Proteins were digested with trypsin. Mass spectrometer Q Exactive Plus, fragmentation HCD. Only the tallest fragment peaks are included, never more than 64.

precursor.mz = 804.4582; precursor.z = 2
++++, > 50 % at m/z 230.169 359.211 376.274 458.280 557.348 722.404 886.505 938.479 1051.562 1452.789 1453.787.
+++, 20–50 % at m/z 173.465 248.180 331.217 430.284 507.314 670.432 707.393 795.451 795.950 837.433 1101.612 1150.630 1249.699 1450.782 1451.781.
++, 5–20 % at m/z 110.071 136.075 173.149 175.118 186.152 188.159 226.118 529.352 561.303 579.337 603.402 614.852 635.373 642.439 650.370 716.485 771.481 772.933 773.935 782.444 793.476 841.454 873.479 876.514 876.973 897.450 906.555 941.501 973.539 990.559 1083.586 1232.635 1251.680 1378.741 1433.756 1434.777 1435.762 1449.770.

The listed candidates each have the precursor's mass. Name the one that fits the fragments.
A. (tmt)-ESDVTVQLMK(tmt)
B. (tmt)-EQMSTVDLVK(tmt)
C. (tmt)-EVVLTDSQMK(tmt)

C ((tmt)-EVVLTDSQMK(tmt)).

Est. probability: 0.99
Peaks accounted for: whole tag at 230.169, a1 at 331.217, b1 at 359.211, y1 at 376.274, a2 at 430.284, b2 at 458.280, y2 at 507.314, a3 at 529.352, b3 at 557.348, y3 at 635.373, a4 at 642.439, b4 at 670.432, y4 at 722.404, b5 at 771.481, p-H2O(2+) at 795.451, p-NH3(2+) at 795.950, y5 at 837.433, b6 at 886.505, y6 at 938.479, b7 at 973.539, y7 at 1051.562, b8-H2O at 1083.586, y8 at 1150.630, b9 at 1232.635, y9 at 1249.699